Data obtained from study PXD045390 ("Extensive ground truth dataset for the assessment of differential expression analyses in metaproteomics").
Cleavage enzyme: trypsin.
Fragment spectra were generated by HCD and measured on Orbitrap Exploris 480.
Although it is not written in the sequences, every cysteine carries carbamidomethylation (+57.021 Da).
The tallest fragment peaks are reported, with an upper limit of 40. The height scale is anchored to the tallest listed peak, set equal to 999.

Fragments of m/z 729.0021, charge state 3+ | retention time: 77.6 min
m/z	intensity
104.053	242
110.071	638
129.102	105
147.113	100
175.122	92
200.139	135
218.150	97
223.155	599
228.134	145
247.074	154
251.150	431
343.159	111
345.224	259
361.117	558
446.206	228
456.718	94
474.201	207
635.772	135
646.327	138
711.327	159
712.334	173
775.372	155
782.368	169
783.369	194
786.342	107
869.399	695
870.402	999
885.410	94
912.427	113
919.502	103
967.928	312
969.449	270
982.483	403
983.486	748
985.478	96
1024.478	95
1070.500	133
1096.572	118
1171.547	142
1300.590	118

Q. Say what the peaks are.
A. y1 = 175.12, y3 = 345.22, y5 = 646.33, y6 = 775.37, y7 = 912.43, y7^2+ = 456.72, y8 = 969.45, y9 = 1070.50, y10 = 1171.55, y11 = 1300.59, y17^2+ = 967.93, y18^2+ = 1024.48, b2 = 251.15, b7 = 786.34, b8 = 885.41, a2 = 223.16, imm H = 110.07

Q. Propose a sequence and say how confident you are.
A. HIDEFSGVETTGHEWDGIR
Confidence in the match: almost certain
Probable second peptide in the scan: MDNLLSANYTDAK, 2+, precursor 728.34. Ions: y1 = 147.11, y2 = 218.15, b2 = 247.07, b3 = 361.12, b4 = 474.20, y6 = 711.33, y7 = 782.37, y8 = 869.40, y9 = 982.48